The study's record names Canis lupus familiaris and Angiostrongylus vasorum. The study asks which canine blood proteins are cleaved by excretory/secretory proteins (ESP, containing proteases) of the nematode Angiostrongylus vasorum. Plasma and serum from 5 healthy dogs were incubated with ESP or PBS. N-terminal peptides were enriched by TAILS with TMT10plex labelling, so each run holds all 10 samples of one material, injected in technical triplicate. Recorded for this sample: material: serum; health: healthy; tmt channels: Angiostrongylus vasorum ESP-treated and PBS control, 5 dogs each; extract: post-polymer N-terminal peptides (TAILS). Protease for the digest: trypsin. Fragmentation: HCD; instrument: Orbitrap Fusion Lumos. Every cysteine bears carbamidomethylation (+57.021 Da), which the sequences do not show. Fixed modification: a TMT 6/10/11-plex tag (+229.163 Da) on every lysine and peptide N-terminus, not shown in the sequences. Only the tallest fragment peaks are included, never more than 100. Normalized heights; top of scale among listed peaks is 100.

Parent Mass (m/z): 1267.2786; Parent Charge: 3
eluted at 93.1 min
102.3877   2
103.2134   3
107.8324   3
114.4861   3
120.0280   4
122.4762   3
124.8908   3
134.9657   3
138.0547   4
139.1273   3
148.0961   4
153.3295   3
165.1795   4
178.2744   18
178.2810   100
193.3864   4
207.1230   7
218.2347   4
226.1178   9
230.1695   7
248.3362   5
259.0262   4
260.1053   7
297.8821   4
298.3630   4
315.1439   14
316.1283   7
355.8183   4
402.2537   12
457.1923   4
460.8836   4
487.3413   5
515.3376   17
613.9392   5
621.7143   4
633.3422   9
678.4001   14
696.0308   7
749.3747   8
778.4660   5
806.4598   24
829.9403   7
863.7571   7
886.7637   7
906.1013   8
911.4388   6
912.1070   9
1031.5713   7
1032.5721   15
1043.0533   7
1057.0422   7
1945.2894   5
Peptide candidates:
1) TAIYQPQPHPQPAPYGHCVTDSGVVYSVGMQW | 90%
Molecular formula: C169[13C]4H252N43[15N]O49S2
Theoretical neutral mass: 3798.8126 Da
Precursor mass error: +0.4 ppm
Share of listed intensity explained: 30%
Cleavages seen: 8 of 31
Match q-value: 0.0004
Termini: one end was not made by the enzyme
Order taken from the database: T1-A2, P6-Q7, P8-H9, P10-A13, P14-H17, C18-W32
Annotated peaks:
| m/z | ion |
|---|---|
| 230.1695 | cleaved tag |
| 315.1439 | y2-H2O+ |
| 316.1283 | y2-NH3+ |
| 402.2537 | b2+ |
| 487.3413 | a3+ |
| 515.3376 | b3+ |
| 633.3422 | b9++ |
| 678.4001 | b4+ |
| 778.4660 | a5+ |
| 806.4598 | b5+ |
| 829.9403 | b13++ |
| 1031.5713 | b7+ |
| 1057.0422 | b17++ |